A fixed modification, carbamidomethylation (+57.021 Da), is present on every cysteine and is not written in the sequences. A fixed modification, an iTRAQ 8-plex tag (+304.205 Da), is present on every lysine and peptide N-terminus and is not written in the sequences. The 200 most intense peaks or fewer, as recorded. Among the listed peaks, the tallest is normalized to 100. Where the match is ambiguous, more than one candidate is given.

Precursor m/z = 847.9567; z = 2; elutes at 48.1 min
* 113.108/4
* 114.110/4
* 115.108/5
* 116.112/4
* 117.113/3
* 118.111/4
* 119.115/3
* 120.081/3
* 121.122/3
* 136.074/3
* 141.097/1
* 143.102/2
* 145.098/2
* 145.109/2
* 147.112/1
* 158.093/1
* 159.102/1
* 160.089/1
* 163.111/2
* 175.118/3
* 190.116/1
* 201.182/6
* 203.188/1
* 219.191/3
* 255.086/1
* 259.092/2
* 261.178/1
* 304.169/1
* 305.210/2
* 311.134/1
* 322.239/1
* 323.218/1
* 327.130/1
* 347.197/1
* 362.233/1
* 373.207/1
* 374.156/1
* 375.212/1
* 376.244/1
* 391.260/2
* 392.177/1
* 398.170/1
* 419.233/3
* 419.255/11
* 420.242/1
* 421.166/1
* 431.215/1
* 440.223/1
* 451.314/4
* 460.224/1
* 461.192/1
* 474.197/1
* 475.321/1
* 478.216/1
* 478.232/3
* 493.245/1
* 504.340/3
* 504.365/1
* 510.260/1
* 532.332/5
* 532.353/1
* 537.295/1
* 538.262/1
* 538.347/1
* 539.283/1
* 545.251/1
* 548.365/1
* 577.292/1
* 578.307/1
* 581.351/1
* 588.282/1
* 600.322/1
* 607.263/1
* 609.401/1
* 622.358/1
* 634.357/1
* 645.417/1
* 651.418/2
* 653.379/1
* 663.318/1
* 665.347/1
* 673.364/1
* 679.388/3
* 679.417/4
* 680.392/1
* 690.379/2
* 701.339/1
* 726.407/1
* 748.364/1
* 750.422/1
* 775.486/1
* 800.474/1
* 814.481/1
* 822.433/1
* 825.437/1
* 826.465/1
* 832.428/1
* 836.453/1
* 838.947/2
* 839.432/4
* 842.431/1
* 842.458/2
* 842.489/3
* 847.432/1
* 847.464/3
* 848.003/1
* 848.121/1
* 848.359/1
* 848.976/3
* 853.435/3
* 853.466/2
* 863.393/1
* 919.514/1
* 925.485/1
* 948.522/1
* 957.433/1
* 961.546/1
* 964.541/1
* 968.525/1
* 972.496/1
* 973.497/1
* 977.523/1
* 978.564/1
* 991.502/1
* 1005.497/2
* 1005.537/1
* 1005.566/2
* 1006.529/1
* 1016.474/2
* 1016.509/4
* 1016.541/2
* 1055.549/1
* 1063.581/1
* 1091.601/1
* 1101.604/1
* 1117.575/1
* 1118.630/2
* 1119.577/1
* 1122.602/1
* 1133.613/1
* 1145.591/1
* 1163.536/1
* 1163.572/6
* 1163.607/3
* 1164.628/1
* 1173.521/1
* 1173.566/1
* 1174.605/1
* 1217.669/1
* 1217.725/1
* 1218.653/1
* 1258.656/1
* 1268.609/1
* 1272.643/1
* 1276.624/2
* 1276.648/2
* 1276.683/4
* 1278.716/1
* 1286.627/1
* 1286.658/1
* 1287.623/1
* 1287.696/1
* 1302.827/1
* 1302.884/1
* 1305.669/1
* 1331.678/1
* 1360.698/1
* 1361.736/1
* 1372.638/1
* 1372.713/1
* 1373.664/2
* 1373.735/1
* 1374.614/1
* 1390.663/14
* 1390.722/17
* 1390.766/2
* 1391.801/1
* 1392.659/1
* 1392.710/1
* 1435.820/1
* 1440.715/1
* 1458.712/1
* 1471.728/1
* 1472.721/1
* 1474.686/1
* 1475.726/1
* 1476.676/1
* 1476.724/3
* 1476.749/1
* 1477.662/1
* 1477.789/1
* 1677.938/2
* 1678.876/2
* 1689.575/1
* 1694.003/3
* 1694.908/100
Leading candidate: NLFYYLVSSER
Confidence: confident
PTMs: only the fixed ones
Molecular formula: C72[13C]7H119N18[15N]O22
Calculated mass: 1693.8982 Da
Precursor mass error: +0.4 ppm
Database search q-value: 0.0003
Labelled peaks:
mz,ion
175.118,y1
478.232,y4
577.292,y5
690.379,y6
853.435,y7
1016.509,y8
1163.572,y9
1276.648,y10
419.255,b1
532.332,b2
679.417,b3
842.458,b4
1005.537,b5
1118.630,b6
1217.669,b7
158.093,y1-NH3
461.192,y4-NH3
1258.656,y10-H2O
825.437,b4-NH3
1101.604,b6-NH3
1287.696,b8-NH3
1373.735,b9-H2O
391.260,a1
504.340,a2
651.418,a3
814.481,a4
838.947,p-H2O²⁺
839.432,p-NH3²⁺
1694.908,p
539.283,int YYLV
136.074,Y immonium
305.210,whole tag
113.108,reporter ion
114.110,reporter ion
115.108,reporter ion
116.112,reporter ion
117.113,reporter ion
118.111,reporter ion
119.115,reporter ion
121.122,reporter ion

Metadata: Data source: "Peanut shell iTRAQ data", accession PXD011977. The sample derives from Arachis hypogaea. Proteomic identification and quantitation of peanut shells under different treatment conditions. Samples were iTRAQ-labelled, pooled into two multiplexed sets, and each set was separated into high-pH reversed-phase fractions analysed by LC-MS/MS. Conditions of this sample: run type: fraction series; material: shell; extract: high-pH reversed-phase peptide fraction; itraq channels: mixed treatment conditions. For digestion, trypsin was used. Instrument of acquisition: TripleTOF 5600.